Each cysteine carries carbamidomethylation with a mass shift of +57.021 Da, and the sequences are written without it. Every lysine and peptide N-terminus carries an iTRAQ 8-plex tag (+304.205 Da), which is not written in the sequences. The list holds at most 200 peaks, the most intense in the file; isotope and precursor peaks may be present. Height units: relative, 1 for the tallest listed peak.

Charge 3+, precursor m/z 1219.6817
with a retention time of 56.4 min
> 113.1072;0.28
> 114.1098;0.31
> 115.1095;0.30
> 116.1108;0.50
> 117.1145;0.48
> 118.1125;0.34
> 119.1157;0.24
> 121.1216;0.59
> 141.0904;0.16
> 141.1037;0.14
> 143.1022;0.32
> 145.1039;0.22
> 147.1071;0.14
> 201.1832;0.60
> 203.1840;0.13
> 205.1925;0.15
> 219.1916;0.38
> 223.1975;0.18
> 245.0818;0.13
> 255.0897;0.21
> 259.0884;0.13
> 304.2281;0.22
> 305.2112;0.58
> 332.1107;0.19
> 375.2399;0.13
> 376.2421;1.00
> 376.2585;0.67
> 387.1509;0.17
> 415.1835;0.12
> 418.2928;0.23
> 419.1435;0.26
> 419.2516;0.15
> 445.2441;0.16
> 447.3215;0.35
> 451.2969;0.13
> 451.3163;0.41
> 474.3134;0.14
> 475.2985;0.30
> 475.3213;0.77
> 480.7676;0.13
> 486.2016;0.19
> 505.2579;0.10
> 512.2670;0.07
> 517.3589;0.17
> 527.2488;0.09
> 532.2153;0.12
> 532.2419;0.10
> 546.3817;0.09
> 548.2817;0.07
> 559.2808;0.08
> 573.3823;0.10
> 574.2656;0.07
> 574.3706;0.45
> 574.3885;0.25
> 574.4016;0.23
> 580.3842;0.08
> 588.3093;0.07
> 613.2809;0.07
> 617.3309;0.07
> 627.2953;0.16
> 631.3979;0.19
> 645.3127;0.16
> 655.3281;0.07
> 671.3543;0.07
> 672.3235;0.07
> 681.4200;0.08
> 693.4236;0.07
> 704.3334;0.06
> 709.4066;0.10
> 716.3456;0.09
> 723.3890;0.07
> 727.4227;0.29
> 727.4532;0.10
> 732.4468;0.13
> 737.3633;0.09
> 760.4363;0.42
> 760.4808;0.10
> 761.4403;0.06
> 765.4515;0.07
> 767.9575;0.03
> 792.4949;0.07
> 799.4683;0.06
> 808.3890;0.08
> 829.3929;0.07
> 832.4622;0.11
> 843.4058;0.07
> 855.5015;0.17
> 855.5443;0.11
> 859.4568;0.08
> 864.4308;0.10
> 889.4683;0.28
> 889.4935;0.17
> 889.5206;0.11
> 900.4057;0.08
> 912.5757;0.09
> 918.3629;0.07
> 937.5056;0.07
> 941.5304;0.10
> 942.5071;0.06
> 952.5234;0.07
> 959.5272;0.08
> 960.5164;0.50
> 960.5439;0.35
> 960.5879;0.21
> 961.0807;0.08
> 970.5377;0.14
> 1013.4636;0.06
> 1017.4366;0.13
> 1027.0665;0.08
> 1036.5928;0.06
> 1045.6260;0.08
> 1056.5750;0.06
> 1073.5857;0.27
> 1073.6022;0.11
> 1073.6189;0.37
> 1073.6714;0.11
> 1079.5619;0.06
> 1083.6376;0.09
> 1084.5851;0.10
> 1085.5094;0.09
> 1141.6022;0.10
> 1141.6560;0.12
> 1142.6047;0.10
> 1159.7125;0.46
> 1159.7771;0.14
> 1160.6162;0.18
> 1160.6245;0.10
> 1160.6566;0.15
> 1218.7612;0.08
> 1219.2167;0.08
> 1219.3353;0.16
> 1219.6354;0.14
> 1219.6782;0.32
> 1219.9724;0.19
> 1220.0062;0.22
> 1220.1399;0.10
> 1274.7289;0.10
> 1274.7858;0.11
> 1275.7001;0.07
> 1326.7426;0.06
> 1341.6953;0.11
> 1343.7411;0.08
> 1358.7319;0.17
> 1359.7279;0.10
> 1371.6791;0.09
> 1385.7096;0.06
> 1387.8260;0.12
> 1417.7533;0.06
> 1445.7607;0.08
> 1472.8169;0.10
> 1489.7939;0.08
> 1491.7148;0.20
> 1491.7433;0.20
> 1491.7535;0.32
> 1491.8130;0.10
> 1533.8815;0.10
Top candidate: AVVGEEALSSEDLLYLEFLDKFEK [very high]
Formula: C147[13C]21H266N35[15N]3O51
Monoisotopic mass: 3656.0005 Da
Error: +6.2 ppm
Intensity explained: 42%
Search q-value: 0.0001
Neutral mass: 3656.023 Da
Fragment matches:
  451.32 y1
  727.42 y3
  1159.71 y4
  1274.73 y5
  1387.83 y6
  767.96 y7^2+
  832.46 y8^2+
  970.54 y10^2+
  1083.64 y12^2+
  376.24 b1
  475.32 b2
  574.39 b3
  631.40 b4
  760.44 b5
  889.49 b6
  960.54 b7
  1073.62 b8
  1160.66 b9
  1491.74 b12
  709.41 y3-H2O
  942.51 b7-H2O
  1358.73 b11-H2O
  447.32 a2
  546.38 a3
  1219.68 precursor^3+
  332.11 int(SED)
  387.15 int(GEEA)
  415.18 int(VGEE)
  305.21 whole tag
  113.11 tag reporter
  114.11 tag reporter
  115.11 tag reporter
  116.11 tag reporter
  117.11 tag reporter
  118.11 tag reporter
  119.12 tag reporter
  121.12 tag reporter
  761.44 b5 M+1
  1220.01 precursor^3+ M+1
  1359.73 b11-H2O M+1

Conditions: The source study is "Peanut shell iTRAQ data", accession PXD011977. Source species: Arachis hypogaea. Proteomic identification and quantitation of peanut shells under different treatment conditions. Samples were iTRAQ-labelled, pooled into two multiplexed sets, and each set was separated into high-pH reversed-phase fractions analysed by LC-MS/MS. Proteolytic enzyme: trypsin. Instrument for these spectra: TripleTOF 5600.